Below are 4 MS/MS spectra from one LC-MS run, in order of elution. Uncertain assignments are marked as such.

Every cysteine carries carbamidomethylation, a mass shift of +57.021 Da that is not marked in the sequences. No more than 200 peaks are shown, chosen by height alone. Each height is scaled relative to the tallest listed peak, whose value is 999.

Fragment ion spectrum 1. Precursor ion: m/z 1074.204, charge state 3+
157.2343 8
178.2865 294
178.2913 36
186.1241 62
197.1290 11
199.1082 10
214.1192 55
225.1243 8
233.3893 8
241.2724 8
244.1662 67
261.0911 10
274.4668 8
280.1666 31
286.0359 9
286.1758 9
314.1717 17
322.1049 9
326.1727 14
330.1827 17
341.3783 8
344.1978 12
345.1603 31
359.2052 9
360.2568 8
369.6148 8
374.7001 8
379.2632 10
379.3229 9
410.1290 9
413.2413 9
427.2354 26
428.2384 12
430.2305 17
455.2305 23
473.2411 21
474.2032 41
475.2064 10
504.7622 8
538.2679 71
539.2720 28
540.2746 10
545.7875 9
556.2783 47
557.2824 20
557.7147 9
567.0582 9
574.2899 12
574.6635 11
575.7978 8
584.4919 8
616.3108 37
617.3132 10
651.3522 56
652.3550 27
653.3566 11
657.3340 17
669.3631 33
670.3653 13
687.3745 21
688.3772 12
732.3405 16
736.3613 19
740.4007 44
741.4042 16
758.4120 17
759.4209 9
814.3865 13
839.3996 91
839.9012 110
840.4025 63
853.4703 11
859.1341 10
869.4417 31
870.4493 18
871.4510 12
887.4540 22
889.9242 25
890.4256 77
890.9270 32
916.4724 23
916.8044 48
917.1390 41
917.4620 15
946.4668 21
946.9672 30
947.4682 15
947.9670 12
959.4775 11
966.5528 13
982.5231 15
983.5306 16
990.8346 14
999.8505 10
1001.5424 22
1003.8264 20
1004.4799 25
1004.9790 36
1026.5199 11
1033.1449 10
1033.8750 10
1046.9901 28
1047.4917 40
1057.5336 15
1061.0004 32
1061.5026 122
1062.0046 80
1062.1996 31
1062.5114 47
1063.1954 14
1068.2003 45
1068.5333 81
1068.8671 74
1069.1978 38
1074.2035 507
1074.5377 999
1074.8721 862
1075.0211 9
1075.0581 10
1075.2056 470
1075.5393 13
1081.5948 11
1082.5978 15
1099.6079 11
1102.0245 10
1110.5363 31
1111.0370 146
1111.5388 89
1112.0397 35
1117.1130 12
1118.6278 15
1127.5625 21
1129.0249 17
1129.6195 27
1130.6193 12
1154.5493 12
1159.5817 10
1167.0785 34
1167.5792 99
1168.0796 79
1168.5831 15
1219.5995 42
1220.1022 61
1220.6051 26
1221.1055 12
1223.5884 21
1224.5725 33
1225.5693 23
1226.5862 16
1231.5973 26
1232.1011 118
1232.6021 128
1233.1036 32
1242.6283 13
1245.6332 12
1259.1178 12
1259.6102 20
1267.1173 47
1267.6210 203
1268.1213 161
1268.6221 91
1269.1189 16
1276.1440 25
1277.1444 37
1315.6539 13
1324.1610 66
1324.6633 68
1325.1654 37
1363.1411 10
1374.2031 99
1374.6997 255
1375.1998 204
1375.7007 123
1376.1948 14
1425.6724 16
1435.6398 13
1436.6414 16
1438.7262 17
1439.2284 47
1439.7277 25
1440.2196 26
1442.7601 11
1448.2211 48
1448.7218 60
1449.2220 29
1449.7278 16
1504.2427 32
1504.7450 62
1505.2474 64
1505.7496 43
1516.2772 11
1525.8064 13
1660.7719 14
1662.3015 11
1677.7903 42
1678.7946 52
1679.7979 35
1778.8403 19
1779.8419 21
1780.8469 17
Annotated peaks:
244.1662 y2
430.2305 y4
616.3108 y5
1224.5725 y10
1677.7903 y14
839.3996 y14(2+)
1778.8403 y15
889.9242 y15(2+)
946.4668 y16(2+)
1061.5026 y18(2+)
1111.0370 y19(2+)
1167.5792 y20(2+)
1232.1011 y21(2+)
1267.6210 y22(2+)
1324.1610 y23(2+)
1448.2211 y25(2+)
326.1727 b3
473.2411 b4
574.2899 b5
687.3745 b6
758.4120 b7
887.4540 b8
1099.6079 b10
1442.7601 b13
1245.6332 b22(2+)
1660.7719 y14-NH3
1102.0245 y19-H2O(2+)
1223.5884 y21-NH3(2+)
1315.6539 y23-NH3(2+)
455.2305 b4-H2O
556.2783 b5-H2O
669.3631 b6-H2O
740.4007 b7-H2O
869.4417 b8-H2O
982.5231 b9-H2O
1081.5948 b10-H2O
199.1082 a2
1068.2003 precursor-H2O(3+)
1074.2035 precursor(3+)
197.1290 int(PV)
286.1758 int(TLA)
314.1717 int(LAE)
344.1978 int(PVF)
413.2413 int(AELV)
557.2824 b5-H2O 13C
617.3132 y5 13C
670.3653 b6-H2O 13C
688.3772 b6 13C
741.4042 b7-H2O 13C
759.4209 b7 13C
839.9012 y14(2+) 13C
840.4025 y14(2+) 13C2
870.4493 b8-H2O 13C
871.4510 b8-H2O 13C2
946.9672 y16(2+) 13C
947.4682 y16(2+) 13C2
947.9670 y16(2+) 13C3
983.5306 b9-H2O 13C
1062.0046 y18(2+) 13C
1062.5114 y18(2+) 13C2
1068.5333 precursor-H2O(3+) 13C
1068.8671 precursor-H2O(3+) 13C2
1069.1978 precursor-H2O(3+) 13C3
1074.5377 precursor(3+) 13C
1074.8721 precursor(3+) 13C2
1075.2056 precursor(3+) 13C3
1111.5388 y19(2+) 13C
1112.0397 y19(2+) 13C2
1168.0796 y20(2+) 13C
1168.5831 y20(2+) 13C2
1225.5693 y10 13C
1232.6021 y21(2+) 13C
1233.1036 y21(2+) 13C2
1268.1213 y22(2+) 13C
1268.6221 y22(2+) 13C2
1269.1189 y22(2+) 13C3
1324.6633 y23(2+) 13C
1325.1654 y23(2+) 13C2
1448.7218 y25(2+) 13C
1449.2220 y25(2+) 13C2
1449.7278 y25(2+) 13C3
1678.7946 y14 13C
1679.7979 y14 13C2
1779.8419 y15 13C
1780.8469 y15 13C2
Sequences that fit:
#1 EPVFTLAELVN(deam)DITPENLHENIDWGEPK (0.60)
#2 EPVFTLAELVNDITPENLHENIDWGEPK with an M+1 precursor (0.15)

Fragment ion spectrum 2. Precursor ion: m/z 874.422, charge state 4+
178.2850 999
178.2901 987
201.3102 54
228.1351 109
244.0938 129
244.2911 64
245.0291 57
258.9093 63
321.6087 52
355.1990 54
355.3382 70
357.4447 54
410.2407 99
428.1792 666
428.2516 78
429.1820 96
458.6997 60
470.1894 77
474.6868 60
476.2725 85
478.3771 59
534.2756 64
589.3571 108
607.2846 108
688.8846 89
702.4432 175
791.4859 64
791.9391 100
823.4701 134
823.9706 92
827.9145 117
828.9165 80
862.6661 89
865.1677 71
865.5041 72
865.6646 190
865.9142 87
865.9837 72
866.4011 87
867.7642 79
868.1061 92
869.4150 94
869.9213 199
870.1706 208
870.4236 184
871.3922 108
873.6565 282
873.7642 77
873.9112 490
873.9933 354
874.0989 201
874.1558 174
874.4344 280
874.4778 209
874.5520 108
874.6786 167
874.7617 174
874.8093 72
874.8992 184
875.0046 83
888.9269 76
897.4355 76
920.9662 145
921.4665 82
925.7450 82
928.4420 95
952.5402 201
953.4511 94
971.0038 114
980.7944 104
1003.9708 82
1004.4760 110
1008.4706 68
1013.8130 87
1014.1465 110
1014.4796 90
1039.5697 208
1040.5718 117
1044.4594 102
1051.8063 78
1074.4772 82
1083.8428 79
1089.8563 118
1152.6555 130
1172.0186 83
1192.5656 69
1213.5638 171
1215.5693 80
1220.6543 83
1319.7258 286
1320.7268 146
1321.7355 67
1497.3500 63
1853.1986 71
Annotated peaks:
476.2725 y4
589.3571 y5
702.4432 y6
952.5402 y8
1039.5697 y9
1152.6555 y10
888.9269 y15(2+)
953.4511 y16(2+)
1003.9708 y17(2+)
228.1351 b3
928.4420 b9
869.9213 precursor-H2O(4+)
870.1706 precursor-NH3(4+)
870.4236 precursor-NH3(4+) 13C
1004.4760 y17(2+) 13C
1040.5718 y9 13C
Sequences that fit:
#1 GGLNLTNEELAQTFTEWNNGELSSYLIDITK with an aluminium ion in place of three protons (+23.958 Da) (unlocalised) (0.40)

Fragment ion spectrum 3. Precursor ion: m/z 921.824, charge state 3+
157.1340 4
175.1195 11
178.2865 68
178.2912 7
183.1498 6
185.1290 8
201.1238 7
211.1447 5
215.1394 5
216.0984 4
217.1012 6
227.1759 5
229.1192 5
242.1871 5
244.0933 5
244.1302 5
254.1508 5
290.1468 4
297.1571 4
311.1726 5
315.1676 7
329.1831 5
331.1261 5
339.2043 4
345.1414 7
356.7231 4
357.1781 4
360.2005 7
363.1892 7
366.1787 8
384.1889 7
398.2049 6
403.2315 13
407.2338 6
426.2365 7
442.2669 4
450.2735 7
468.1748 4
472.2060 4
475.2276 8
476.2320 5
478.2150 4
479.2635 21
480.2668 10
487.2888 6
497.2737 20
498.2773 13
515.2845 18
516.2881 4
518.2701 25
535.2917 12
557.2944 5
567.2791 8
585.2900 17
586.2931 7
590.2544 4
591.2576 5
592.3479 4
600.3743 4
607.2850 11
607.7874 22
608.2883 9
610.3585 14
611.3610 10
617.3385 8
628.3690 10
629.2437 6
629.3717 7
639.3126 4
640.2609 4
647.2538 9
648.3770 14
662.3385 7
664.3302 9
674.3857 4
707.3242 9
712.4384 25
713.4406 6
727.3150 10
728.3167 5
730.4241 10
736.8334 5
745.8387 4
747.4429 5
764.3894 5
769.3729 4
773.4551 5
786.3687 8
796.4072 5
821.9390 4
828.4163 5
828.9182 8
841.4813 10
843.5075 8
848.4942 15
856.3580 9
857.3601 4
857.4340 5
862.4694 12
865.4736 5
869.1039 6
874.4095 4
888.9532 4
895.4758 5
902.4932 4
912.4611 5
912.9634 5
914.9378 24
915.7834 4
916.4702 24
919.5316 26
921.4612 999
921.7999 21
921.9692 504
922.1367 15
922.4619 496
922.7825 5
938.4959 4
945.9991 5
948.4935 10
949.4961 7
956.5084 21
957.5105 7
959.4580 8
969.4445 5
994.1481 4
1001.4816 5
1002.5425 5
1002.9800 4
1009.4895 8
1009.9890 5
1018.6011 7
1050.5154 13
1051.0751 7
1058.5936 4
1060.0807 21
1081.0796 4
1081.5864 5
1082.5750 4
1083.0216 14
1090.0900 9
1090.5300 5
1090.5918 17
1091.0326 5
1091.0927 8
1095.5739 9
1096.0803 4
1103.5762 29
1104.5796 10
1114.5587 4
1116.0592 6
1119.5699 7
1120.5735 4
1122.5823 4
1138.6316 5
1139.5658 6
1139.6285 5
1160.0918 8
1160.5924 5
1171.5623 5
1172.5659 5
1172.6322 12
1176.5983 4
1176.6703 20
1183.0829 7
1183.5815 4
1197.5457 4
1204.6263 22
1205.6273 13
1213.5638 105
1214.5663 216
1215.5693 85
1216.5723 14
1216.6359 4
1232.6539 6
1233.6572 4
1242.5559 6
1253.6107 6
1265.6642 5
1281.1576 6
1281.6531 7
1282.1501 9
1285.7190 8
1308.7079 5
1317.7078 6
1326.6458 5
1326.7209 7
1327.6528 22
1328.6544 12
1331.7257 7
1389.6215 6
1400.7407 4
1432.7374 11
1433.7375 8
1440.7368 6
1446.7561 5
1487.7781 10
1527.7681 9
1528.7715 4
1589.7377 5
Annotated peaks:
175.1195 y1
290.1468 y2
403.2315 y3
712.4384 y6
356.7231 y6(2+)
841.4813 y7
956.5084 y8
1103.5762 y9
1204.6263 y10
1317.7078 y11
1432.7374 y12
1090.0900 y20(2+)
229.1192 b2
472.2060 b4
585.2900 b5
1119.5699 b11
1232.6539 b12
1331.7257 b13
1446.7561 b14
938.4959 y8-H2O
1081.0796 y20-H2O(2+)
1308.7079 y24-H2O(2+)
567.2791 b5-H2O
664.3302 b6-H2O
201.1238 a2
557.2944 a5
586.2931 b5 13C
713.4406 y6 13C
957.5105 y8 13C
1081.5864 y20-H2O(2+) 13C
1090.5918 y20(2+) 13C
1091.0927 y20(2+) 13C2
1104.5796 y9 13C
1120.5735 b11 13C
1205.6273 y10 13C
1233.6572 b12 13C
1433.7375 y12 13C
Sequences that fit:
#1 EVENLPLN(-nh3)GIGLVDLTFDEPLVLDR (0.60)

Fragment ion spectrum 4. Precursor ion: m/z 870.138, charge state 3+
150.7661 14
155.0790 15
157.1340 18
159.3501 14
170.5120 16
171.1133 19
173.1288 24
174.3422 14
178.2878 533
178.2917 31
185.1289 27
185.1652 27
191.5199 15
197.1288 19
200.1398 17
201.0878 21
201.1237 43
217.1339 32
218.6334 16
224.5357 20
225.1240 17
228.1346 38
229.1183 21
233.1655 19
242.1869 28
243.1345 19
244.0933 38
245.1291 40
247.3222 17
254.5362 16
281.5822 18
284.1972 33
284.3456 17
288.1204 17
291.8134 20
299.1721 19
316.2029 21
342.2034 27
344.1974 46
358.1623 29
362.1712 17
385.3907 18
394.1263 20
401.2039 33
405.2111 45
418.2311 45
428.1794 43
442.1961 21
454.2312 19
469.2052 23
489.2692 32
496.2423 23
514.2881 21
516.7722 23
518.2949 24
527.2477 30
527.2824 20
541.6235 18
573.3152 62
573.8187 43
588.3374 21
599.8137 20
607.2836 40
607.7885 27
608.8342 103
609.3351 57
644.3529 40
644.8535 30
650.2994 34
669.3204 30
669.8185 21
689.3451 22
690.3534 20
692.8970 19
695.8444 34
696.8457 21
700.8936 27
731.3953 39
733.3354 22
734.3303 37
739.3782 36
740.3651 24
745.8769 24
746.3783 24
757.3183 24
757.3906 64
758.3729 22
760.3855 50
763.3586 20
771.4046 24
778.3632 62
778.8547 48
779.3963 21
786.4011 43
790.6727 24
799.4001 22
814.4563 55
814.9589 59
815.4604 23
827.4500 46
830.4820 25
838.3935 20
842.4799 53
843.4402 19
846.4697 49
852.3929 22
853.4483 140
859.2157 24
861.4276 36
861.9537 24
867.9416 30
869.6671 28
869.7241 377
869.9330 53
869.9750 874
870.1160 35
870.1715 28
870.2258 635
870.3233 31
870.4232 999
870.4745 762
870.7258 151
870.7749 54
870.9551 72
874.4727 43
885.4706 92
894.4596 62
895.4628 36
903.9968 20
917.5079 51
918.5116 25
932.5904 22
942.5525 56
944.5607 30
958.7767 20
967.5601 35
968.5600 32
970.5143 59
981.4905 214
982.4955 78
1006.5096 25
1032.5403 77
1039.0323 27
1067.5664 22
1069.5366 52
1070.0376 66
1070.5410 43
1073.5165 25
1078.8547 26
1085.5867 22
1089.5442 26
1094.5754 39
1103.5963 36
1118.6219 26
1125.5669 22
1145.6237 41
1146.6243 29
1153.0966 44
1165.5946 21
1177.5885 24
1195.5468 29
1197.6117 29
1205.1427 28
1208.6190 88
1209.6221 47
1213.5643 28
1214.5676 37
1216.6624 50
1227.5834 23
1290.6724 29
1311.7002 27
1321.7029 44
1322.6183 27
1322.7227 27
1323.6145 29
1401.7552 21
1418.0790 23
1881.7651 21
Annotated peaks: no ion series assigned
Sequences that fit: unknown

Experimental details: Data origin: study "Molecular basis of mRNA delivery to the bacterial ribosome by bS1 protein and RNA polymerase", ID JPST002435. Material from Escherichia coli was analysed. Sample conditions: fraction: peptide SEC fraction 6. Proteins were digested with trypsin. Tandem mass spectra were obtained on Orbitrap Fusion Lumos by means of HCD fragmentation.